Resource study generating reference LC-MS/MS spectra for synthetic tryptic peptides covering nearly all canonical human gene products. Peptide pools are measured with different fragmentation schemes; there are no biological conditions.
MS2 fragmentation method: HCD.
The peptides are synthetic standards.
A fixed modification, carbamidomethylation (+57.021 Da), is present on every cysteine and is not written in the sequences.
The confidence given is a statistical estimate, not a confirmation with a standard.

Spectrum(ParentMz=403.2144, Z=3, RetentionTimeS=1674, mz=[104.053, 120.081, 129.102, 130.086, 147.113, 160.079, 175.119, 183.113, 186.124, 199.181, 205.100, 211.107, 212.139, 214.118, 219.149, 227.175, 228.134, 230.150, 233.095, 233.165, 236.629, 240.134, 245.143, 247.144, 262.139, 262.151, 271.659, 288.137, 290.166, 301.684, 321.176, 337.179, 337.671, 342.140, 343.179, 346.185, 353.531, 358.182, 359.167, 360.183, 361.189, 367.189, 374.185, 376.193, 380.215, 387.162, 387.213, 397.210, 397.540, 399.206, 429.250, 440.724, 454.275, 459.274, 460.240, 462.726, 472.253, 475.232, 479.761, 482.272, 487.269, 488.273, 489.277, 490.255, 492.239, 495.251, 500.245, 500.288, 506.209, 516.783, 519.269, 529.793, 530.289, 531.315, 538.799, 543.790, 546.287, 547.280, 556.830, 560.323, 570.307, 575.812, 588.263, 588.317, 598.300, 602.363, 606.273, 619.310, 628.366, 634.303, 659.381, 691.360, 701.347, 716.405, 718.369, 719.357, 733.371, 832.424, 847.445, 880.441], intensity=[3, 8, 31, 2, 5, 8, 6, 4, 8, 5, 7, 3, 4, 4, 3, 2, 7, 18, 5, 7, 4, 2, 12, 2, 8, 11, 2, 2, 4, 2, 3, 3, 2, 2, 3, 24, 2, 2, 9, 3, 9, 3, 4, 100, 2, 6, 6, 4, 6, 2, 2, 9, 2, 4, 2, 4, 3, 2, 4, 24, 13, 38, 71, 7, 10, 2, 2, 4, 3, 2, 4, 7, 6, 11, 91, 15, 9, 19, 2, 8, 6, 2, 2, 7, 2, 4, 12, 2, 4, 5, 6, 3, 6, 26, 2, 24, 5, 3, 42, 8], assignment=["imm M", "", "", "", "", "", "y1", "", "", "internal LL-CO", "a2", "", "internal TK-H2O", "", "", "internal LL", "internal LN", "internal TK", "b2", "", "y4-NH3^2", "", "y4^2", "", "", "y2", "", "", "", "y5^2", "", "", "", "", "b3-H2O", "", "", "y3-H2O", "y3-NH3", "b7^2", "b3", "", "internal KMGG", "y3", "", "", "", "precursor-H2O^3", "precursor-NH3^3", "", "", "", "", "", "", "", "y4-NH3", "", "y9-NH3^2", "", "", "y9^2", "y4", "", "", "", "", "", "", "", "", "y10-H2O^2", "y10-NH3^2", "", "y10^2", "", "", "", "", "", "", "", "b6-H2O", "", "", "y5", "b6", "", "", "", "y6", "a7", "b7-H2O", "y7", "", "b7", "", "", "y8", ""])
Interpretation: MTKMGGLLNSR (confidence 99%)
Modifications: none | Molecular formula: C49H90N16O15S2 | Intensity explained: 61% | Bonds covered: 10 of 10 | Measured neutral mass: 1206.621 Da